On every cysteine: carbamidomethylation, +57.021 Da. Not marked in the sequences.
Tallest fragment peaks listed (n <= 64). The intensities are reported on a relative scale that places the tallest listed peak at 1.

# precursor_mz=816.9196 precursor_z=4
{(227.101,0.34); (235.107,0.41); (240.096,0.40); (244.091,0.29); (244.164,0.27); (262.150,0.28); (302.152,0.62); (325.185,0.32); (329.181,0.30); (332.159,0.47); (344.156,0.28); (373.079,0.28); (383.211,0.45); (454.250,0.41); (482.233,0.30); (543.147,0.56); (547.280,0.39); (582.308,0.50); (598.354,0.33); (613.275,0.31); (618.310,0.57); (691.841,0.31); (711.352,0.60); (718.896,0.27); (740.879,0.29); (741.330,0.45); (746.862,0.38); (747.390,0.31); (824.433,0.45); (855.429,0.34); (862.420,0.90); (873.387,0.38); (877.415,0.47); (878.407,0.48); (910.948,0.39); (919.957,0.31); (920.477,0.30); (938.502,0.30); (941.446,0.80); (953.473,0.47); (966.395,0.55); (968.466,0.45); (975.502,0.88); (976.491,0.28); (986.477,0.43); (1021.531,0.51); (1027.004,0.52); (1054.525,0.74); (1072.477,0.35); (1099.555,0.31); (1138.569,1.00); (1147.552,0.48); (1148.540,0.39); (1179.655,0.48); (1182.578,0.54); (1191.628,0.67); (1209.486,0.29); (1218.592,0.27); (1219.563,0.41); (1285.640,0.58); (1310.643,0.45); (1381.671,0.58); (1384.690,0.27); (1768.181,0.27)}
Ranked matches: {"TLEEQQGSLLLSQQSLQAQQTELEQAHAR": "secure, 99%"}
Elemental formula: C136H226N42O51
Monoisotopic mass: 3263.6382 Da
Taxon: Sparus aurata
Measured neutral mass: 3263.649 Da
Order not fixed by the main ion series: T1-S8, S12-Q14, S15-Q17, H27-R29
Annotated peaks:
{(227.101,0.34) ?; (235.107,0.41) ?; (240.096,0.40) ?; (244.091,0.29) ?; (244.164,0.27) ?; (262.150,0.28) ?; (302.152,0.62) ?; (325.185,0.32) ?; (329.181,0.30) int. LSQ; (332.159,0.47) ?; (344.156,0.28) int. SQQ; (373.079,0.28) ?; (383.211,0.45) y_3; (454.250,0.41) y_4; (482.233,0.30) ?; (543.147,0.56) ?; (547.280,0.39) ?; (582.308,0.50) y_5; (598.354,0.33) ?; (613.275,0.31) ?; (618.310,0.57) ?; (691.841,0.31) ?; (711.352,0.60) y_6; (718.896,0.27) ?; (740.879,0.29) ?; (741.330,0.45) ?; (746.862,0.38) y_13-17^2; (747.390,0.31) ?; (824.433,0.45) y_7; (855.429,0.34) y_15^2; (862.420,0.90) ?; (873.387,0.38) b_8; (877.415,0.47) ?; (878.407,0.48) ?; (910.948,0.39) y_16-17^2; (919.957,0.31) ?; (920.477,0.30) ?; (938.502,0.30) ?; (941.446,0.80) ?; (953.473,0.47) y_8; (966.395,0.55) ?; (968.466,0.45) b_9-18; (975.502,0.88) ?; (976.491,0.28) ?; (986.477,0.43) b_9; (1021.531,0.51) ?; (1027.004,0.52) y_18^2; (1054.525,0.74) y_9; (1072.477,0.35) ?; (1099.555,0.31) b_10; (1138.569,1.00) ?; (1147.552,0.48) ?; (1148.540,0.39) ?; (1179.655,0.48) ?; (1182.578,0.54) y_10; (1191.628,0.67) ?; (1209.486,0.29) ?; (1218.592,0.27) ?; (1219.563,0.41) ?; (1285.640,0.58) ?; (1310.643,0.45) y_11; (1381.671,0.58) y_12; (1384.690,0.27) ?; (1768.181,0.27) ?}

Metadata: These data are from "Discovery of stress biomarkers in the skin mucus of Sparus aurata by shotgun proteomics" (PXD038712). The sample was obtained from Sparus aurata. Sample details: material: skin mucus; treatment: hypoxia. Peptides were produced with trypsin as the protease. Source instrument: Q Exactive.